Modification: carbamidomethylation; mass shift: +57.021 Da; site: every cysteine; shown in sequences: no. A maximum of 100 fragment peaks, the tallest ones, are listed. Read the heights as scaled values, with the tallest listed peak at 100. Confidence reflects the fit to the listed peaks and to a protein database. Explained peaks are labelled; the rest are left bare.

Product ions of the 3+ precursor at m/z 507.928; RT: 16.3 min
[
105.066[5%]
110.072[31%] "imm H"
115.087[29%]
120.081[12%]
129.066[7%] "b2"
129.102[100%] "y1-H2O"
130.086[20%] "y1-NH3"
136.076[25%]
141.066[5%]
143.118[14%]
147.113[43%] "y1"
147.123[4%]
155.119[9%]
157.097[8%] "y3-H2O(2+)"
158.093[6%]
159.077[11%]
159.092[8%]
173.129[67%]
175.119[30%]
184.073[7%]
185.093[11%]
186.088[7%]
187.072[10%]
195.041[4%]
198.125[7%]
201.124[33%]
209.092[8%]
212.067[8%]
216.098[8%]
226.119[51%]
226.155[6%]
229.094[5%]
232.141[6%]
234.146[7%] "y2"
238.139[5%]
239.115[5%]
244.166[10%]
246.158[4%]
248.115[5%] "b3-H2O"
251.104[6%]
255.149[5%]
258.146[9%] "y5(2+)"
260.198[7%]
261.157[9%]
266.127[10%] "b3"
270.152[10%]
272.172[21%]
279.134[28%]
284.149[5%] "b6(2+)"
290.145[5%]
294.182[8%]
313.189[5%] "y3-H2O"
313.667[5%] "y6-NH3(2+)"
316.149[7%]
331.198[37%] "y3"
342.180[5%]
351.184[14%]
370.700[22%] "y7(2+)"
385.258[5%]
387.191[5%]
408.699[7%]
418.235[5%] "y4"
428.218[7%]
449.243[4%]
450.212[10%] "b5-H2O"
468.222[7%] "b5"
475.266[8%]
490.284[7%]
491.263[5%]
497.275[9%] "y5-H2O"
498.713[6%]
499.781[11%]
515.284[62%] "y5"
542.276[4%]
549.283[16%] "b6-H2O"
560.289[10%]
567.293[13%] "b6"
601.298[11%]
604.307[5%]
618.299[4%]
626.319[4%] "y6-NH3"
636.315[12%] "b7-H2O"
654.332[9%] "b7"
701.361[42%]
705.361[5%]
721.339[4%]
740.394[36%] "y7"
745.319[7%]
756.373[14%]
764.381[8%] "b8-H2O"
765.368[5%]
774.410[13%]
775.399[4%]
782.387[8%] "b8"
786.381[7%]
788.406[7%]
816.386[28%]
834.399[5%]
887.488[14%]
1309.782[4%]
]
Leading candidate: GAHTTVSQPQPSPSK
How sure: very high
Modifications: none
Formula: C64H104N20O23
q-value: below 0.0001
Order not fixed by the main ion series: G1-A2, P9-Q10

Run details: The sample originates from Mus musculus. Recorded for this sample: material: brain tryptic digest; dose: 100 ng peptide injected. enzyme=trypsin. Spectra were recorded on Q Exactive using HCD fragmentation.